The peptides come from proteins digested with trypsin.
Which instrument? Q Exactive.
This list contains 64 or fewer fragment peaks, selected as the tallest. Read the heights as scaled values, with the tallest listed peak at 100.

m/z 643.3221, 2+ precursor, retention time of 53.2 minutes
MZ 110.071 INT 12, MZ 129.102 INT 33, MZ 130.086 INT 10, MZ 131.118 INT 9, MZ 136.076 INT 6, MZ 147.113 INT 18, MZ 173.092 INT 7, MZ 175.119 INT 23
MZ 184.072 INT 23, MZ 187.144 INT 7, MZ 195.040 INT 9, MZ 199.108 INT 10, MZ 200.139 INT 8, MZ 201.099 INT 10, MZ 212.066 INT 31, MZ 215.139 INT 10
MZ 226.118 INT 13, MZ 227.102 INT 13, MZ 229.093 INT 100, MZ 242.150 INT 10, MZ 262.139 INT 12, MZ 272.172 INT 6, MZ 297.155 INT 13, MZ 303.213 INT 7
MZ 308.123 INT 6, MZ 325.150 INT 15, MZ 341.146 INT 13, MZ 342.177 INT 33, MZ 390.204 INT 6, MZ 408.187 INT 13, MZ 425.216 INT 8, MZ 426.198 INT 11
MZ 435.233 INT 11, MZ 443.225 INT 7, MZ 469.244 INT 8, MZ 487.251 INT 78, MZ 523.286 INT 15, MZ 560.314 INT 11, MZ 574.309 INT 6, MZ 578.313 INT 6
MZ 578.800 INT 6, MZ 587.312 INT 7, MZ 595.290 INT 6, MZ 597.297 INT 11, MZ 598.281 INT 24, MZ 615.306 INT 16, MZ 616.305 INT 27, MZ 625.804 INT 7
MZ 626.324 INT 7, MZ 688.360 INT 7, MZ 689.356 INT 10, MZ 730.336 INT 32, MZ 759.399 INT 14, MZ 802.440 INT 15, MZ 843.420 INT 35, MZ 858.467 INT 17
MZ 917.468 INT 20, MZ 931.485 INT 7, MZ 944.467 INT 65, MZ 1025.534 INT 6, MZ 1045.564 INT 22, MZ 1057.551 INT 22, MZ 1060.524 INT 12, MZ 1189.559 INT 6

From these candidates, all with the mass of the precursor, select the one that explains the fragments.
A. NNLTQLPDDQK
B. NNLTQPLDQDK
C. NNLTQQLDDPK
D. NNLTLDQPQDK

The answer is NNLTLDQPQDK, option D. In terms of matched b and y ions, the counts are 8 for A, 9 for B, 8 for C and 11 for D.

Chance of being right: 99%
Labelled peaks: [(129.102, "y1-H2O"), (130.086, "y1-NH3"), (147.113, "y1"), (187.144, "internal LT-CO"), (201.099, "a2"), (212.066, "b2-NH3"), (215.139, "internal LT"), (226.118, "internal QP"), (229.093, "b2"), (262.139, "y2"), (325.150, "b3-NH3"), (341.146, "internal DQP"), (342.177, "b3"), (425.216, "b4-H2O"), (426.198, "b4-NH3"), (443.225, "b4"), (469.244, "y4-H2O"), (487.251, "y4"), (597.297, "y5-H2O"), (598.281, "y5-NH3"), (615.306, "y5"), (730.336, "y6"), (843.420, "y7"), (944.467, "y8"), (1057.551, "y9")]